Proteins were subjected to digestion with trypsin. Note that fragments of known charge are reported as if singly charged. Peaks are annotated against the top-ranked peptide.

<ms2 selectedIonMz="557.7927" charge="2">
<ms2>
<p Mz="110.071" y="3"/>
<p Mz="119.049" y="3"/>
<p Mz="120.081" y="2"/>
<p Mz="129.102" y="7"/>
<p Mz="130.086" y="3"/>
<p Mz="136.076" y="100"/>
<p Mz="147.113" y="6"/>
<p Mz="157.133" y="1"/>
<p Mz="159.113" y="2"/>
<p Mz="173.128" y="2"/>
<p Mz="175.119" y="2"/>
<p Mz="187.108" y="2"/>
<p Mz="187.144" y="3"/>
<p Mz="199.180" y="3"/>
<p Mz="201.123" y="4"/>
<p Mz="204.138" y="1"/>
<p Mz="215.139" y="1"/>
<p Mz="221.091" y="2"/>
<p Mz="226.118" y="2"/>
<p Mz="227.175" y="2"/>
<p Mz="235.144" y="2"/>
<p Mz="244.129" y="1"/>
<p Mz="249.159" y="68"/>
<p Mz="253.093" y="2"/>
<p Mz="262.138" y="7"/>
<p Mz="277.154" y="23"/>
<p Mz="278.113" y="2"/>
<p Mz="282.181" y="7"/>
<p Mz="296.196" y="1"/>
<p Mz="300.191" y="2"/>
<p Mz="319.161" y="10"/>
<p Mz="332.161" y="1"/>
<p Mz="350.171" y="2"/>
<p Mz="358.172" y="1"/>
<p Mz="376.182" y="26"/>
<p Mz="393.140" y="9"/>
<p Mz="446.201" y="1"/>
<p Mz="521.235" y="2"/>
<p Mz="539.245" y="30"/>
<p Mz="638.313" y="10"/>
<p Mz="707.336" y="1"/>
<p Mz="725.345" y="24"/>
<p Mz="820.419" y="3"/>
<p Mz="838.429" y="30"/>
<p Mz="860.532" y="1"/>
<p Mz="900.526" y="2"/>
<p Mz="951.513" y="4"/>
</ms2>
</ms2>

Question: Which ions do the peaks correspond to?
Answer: y1+ at 147.11 | y2+ at 262.14 | y3+ at 319.16 | y4+ at 376.18 | y5+ at 539.25 | y6+ at 638.31 | y7+ at 725.35 | y8+ at 838.43 | y9+ at 951.51 | b2+ at 277.15 | y1-H2O+ at 129.10 | y1-NH3+ at 130.09 | y2-H2O+ at 244.13 | y4-H2O+ at 358.17 | y5-H2O+ at 521.24 | y7-H2O+ at 707.34 | y8-H2O+ at 820.42 | a2+ at 249.16 | internal SV-CO at 159.11 | internal LS-CO at 173.13 | internal SV at 187.11 | internal LL-CO at 199.18 | internal LS at 201.12 | internal YG at 221.09 | internal LL at 227.18 | internal YGG at 278.11 | internal LSV-H2O at 282.18 | internal LSV at 300.19 | internal SVY-H2O at 332.16 | internal SVY at 350.17 | internal YGGD at 393.14 | imm(Y) at 136.08

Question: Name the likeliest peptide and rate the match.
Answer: YLLSVYGGDK, secure, 99%

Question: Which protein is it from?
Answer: SFRICE001898.2 (SFRICE001898.2, A0A2H1WDG8, Spodoptera frugiperda), residues 73 to 82 (other genes whose proteins hold it: 1).

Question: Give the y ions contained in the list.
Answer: y1, y2, y3, y4, y5, y6, y7, y8 and y9.